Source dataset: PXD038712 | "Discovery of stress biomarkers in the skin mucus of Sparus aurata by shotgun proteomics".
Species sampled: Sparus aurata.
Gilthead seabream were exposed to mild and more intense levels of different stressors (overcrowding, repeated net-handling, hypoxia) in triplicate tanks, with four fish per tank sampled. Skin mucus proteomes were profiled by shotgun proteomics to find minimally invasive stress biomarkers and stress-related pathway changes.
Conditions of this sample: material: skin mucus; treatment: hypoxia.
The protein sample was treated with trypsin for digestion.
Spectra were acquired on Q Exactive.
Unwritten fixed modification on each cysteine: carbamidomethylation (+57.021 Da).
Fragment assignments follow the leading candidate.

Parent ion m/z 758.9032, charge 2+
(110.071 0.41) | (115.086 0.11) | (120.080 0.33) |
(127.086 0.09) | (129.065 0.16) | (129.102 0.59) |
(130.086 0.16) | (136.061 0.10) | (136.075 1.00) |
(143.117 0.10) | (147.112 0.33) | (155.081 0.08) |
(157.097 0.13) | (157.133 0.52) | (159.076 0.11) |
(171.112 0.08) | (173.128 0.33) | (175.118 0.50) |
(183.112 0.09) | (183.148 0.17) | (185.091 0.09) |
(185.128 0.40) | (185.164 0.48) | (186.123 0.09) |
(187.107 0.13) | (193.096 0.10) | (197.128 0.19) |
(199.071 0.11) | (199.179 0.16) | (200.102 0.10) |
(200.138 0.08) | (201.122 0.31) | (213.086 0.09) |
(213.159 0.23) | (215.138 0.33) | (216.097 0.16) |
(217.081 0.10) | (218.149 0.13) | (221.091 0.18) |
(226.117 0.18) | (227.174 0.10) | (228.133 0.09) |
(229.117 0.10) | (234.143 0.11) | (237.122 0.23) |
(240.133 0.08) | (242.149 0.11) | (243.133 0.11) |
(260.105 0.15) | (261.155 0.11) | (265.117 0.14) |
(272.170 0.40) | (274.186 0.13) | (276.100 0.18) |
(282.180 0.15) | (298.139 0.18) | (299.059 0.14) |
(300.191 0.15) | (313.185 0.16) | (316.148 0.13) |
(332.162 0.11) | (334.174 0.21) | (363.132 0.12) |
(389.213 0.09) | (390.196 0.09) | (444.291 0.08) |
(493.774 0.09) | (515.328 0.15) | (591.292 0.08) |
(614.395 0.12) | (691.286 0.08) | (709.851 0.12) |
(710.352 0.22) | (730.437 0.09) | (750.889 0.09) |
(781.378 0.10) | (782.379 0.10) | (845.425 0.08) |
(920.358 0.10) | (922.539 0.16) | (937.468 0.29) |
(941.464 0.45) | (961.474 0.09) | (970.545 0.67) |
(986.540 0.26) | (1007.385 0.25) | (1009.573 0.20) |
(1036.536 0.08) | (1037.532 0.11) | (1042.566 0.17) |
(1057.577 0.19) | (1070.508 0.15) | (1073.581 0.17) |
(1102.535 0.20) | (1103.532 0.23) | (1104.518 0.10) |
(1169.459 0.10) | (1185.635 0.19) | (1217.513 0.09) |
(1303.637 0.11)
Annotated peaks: 175.118 [y1 +R] | 274.186 [y2 +V] | 444.291 [y4 +AV] | 515.328 [y5 +A] | 614.395 [y6 +V] | 970.545 [y9 +PQM] | 1057.577 [y10 +S] | 1185.635 [y11 +Q] | 185.128 [b2 +AL] | 332.162 [b3 +M[+15.9949]] | 157.133 [a2]
Call: ALM[+15.9949]QSPQMVAAVVR (prob. 0.99)
Chemical formula: C64H113N19O19S2; Calculated mass: 1515.7902 Da; Error: +1.1 ppm; Share of listed intensity explained: 17%; Cleavages seen: 9 of 13; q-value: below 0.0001; From protein: Junction plakoglobin a (JUP, A0A671TTF4); Position in protein: 165-178; Organism: Sparus aurata; Observed mass: 1515.792 Da; Order taken from the database: A1-L2, P6-M8, A11-V12